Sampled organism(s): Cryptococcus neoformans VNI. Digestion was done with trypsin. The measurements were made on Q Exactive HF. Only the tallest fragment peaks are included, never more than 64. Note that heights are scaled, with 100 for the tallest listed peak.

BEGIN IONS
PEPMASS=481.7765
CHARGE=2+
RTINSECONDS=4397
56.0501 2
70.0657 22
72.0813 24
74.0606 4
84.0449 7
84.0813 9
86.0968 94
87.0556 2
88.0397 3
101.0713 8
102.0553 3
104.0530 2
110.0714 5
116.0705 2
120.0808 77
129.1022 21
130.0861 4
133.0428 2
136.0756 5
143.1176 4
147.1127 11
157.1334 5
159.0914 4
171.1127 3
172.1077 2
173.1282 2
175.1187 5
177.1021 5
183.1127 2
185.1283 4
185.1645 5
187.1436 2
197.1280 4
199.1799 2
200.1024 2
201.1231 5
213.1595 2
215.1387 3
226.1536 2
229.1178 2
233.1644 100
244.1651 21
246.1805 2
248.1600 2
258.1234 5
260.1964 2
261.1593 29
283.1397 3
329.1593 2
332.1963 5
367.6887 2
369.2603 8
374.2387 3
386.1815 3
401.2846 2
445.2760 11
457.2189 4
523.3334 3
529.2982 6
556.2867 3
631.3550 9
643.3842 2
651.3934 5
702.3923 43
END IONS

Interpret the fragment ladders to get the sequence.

Precursor m/z 481.7765, charge 2+, neutral mass 961.538 Da.

y-ion series, C-terminus onward, starting at 19.018 (water plus a proton):
y1 147.1127: +128.0949 = K
y2 246.1805: +99.0678 = V
y3 374.2387: +128.0582 = Q
y4 445.2760: +71.0373 = A
y5 631.3550: +186.0790 = W
y6 702.3923: +71.0373 = A
Last y ion to whole peptide (MH+): 260.15 = a gap, perhaps F + L/I

b ladder from the N-terminus, baseline proton = 1.007:
b2 261.1593: +260.1520 = a gap, perhaps F + L/I
b3 332.1963: +71.0370 = A

So far the sequence reads [gap 260.1520]AWAQVK, with masses in place of the unread parts.

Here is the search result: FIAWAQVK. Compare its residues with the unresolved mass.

260.1520 Da is FI, whose residues add up to 260.152.
Its calculated mass is 961.539 Da, and the precursor gives 961.538.

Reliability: 0.99
Fragment annotation: {"y1": 147.1127, "y2": 246.1805, "y3": 374.2387, "y4": 445.2760, "y5": 631.3550, "y6": 702.3923, "b2": 261.1593, "b3": 332.1963, "y1-H2O": 129.1022, "y1-NH3": 130.0861, "a2": 233.1644, "internal IA-CO": 157.1334, "internal AQ-CO": 172.1077, "internal IA": 185.1283, "internal AQ": 200.1024, "internal AW": 258.1234, "internal AWA": 329.1593, "internal WAQ": 386.1815, "internal AWAQ": 457.2189, "Imm-V": 72.0813, "Imm-Q-NH3": 84.0449, "Imm-K-NH3": 84.0813, "Imm-L/I": 86.0968, "Imm-Q": 101.0713, "Imm-F": 120.0808, "Imm-W": 159.0914}